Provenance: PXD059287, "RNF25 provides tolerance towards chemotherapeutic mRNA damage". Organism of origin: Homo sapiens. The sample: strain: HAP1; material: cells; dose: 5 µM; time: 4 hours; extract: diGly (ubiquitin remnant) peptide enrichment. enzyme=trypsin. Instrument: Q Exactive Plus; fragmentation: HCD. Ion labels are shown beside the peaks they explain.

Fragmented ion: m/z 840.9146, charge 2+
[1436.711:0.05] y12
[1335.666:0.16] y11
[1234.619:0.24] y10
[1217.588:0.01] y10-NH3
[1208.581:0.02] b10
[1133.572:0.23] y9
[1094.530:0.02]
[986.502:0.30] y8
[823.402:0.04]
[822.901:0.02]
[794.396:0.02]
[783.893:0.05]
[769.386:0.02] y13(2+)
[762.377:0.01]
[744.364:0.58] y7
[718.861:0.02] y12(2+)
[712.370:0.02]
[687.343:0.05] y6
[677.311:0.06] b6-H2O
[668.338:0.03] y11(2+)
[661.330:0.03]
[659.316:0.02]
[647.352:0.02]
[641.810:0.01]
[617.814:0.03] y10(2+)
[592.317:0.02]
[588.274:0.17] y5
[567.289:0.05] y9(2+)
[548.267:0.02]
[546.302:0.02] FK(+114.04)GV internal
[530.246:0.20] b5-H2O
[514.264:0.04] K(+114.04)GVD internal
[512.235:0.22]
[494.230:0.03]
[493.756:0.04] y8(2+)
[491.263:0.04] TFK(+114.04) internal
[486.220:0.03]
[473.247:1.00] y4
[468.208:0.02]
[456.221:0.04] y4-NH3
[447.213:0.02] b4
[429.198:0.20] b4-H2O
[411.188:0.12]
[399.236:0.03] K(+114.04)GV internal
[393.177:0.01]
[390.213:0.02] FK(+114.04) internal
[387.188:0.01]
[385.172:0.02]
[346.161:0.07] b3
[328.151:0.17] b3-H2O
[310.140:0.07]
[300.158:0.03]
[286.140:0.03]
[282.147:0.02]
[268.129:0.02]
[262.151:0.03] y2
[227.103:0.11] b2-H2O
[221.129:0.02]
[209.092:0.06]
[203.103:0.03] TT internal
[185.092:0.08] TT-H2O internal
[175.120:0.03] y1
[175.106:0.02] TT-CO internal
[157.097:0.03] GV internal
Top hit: (+42.01)-TTTTTFK(+114.04)GVDPNSR
Chance of being right: 99%
Could also be: none in contention
Chemical formula: C70H113N21O27; Calculated monoisotopic mass: 1679.8115 Da; Error: +1.9 ppm; Explained intensity: 81%; Cleavages seen: 12 of 13; From protein: Jupiter microtubule associated homolog 1 (JPT1, Q9UK76); Species: Homo sapiens